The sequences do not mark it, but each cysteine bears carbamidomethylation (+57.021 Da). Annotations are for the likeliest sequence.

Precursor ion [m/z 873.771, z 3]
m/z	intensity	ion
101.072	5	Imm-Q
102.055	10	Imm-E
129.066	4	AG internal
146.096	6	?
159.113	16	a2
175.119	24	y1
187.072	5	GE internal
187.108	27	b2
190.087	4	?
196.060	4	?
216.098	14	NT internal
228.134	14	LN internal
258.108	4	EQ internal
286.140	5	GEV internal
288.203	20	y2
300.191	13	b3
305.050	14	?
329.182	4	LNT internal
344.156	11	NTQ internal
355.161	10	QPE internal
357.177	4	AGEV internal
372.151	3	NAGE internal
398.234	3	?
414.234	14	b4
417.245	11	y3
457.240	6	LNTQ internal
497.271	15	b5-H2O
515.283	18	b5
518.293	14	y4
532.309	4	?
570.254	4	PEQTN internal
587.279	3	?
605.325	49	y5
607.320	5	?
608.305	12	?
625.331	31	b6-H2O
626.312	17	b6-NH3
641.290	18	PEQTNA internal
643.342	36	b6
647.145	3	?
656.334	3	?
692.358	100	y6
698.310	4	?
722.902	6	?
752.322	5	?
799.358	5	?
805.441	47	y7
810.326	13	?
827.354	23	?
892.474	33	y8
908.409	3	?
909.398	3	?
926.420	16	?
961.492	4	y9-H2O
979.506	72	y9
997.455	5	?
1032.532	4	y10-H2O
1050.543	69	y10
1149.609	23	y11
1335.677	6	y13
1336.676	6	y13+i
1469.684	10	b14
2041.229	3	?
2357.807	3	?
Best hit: SVLNTQPEQTNAGEVASSLSSTEIR selected as M+1 (90%)
Neutral mass: 2618.291 Da (M+1 peak); Stretches of unproven order: S1-V2, P7-A12, G13-E14

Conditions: Origin (species): Homo sapiens. Enzyme used for proteolysis: trypsin. Ion dissociation was performed by HCD.